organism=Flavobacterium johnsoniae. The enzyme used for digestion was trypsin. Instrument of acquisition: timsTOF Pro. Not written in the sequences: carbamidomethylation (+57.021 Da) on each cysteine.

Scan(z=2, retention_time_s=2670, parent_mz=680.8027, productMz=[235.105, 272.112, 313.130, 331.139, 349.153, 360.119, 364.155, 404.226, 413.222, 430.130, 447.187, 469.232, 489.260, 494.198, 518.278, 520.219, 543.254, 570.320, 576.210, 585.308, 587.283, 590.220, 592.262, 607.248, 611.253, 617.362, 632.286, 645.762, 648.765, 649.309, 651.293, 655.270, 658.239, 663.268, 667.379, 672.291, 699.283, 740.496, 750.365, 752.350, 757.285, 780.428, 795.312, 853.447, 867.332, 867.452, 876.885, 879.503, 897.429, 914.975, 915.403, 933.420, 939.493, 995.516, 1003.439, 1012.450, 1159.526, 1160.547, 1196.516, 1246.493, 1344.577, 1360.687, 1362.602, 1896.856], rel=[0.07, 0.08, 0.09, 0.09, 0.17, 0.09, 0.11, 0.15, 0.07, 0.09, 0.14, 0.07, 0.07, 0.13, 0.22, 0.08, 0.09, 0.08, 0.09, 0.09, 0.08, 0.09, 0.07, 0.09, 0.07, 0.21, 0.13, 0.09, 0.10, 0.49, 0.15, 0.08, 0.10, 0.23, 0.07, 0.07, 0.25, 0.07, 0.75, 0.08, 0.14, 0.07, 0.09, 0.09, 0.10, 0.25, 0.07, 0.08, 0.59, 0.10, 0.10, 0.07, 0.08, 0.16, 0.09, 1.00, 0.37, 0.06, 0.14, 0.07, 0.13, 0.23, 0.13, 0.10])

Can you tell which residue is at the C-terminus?
That is lysine (K).

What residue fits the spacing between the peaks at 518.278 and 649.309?
The interval measures 131.031 and matches methionine (M), residue mass 131.040.

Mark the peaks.
404.23: y3
518.28: y4
649.31: y5
750.37: y6
897.43: y7
1012.45: y8
1159.53: y9
349.15: b3
611.25: b5
632.29: y5-NH3
331.14: b3-H2O
672.29: prec-NH3^2

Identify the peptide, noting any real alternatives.
NSFDFTMNWAK [firm, 99%]

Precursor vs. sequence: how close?
Compared with the calculated m/z (680.8032), the error amounts to -0.7 ppm.

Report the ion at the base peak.
The peak at m/z 1012.450 belongs to y8, i.e. the last 8 residues (DFTMNWAK), charge 1+.

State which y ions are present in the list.
y3, y4, y5, y6, y7, y8 and y9.